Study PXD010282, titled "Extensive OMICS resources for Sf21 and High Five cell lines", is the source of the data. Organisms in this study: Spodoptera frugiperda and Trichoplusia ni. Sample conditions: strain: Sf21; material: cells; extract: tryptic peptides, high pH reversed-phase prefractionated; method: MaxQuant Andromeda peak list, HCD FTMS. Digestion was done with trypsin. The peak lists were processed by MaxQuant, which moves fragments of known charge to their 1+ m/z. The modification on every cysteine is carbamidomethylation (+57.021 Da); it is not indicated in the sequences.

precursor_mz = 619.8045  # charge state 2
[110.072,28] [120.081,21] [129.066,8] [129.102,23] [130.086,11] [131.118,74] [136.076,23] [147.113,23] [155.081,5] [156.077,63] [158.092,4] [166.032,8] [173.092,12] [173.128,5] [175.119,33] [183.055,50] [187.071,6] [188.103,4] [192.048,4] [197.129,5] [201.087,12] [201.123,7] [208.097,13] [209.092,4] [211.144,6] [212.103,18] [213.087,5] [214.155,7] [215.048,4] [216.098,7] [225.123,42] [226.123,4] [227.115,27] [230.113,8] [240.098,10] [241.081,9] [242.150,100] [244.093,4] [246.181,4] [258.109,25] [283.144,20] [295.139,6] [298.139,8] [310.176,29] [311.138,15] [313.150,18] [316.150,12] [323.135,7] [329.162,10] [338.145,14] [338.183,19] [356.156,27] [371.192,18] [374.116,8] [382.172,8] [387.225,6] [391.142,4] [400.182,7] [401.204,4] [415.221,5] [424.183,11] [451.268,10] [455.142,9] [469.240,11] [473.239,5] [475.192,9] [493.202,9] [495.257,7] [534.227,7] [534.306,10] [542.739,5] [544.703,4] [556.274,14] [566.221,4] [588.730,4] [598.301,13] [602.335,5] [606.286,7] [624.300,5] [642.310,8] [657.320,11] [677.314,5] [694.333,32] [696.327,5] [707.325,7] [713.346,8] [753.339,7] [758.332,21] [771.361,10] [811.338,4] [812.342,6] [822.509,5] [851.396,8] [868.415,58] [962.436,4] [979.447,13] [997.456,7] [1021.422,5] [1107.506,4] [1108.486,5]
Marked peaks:
- 156.08: y1 +H
- 227.12: y2 +A
- 356.16: y3 +E
- 469.24: y4 +I
- 556.27: y5 +S
- 657.32: y6 +T
- 329.16: y6^2
- 771.36: y7 +N
- 868.42: y8 +P
- 997.46: y9 +E
- 242.15: b2 +LQ
- 371.19: b3 +E
- 338.15: y3-H2O
- 851.40: y8-NH3
- 979.45: y9-H2O
- 1107.51: y10-H2O
- 1108.49: y10-NH3
- 225.12: b2-NH3
- 753.34: b7-NH3
- 214.16: a2
- 295.14: internal PNT-H2O
- 313.15: internal PNT
- 400.18: internal PNTS
- 401.20: internal SIEA
- 642.31: internal PNTSIE
- 110.07: imm(H)
Peptide matches:
1. LQEPNTSIEAH (0.99)
Molecular formula: C52H83N15O20
Mass error: +0.5 ppm
Matched intensity: 39%
Bonds covered: 9 of 10
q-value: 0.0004
Taxon: Spodoptera frugiperda
Measured neutral mass: 1237.594 Da
Cleavage: one end was not made by the enzyme
Order not fixed by the main ion series: L1-Q2